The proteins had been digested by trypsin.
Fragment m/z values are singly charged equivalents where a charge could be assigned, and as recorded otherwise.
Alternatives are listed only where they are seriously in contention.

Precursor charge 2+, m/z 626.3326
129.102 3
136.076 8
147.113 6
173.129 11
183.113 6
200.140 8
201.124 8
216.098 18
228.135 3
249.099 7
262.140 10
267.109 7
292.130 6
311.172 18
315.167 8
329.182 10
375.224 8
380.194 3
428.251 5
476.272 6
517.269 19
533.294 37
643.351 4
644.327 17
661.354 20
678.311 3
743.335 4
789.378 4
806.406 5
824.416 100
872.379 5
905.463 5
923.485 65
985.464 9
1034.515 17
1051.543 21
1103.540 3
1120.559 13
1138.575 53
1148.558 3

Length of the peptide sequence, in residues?
Residue count: 11.

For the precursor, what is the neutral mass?
It comes to 1250.651 Da, via (m/z − 1.00728) × 2.

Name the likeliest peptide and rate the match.
#1 ISQVYQGTLDK, probability 99%

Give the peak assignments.
* 129.10 = y1-18
* 136.08 = imm(Y)
* 147.11 = y1
* 173.13 = a2
* 183.11 = b2-18
* 200.14 = int. QV-28
* 201.12 = b2
* 216.10 = int. SQ
* 228.14 = int. QV
* 262.14 = y2
* 292.13 = int. YQ
* 311.17 = b3-18
* 315.17 = int. SQV
* 329.18 = b3
* 375.22 = y3
* 428.25 = b4
* 476.27 = y4
* 517.27 = y9-18^2
* 533.29 = y5
* 644.33 = y6-17
* 661.35 = y6
* 806.41 = y7-18
* 824.42 = y7
* 923.49 = y8
* 1034.52 = y9-17
* 1051.54 = y9
* 1120.56 = y10-18
* 1138.58 = y10

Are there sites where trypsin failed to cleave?
The peptide contains none.

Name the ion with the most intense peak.
m/z 824.416 is assigned as y7, that is, the last 7 residues (YQGTLDK), charge 1+.

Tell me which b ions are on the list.
b2, b3 and b4.

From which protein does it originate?
Protein RER1 (LOC113506971, A0A7E5WXQ1, Trichoplusia ni), residues 24 to 34.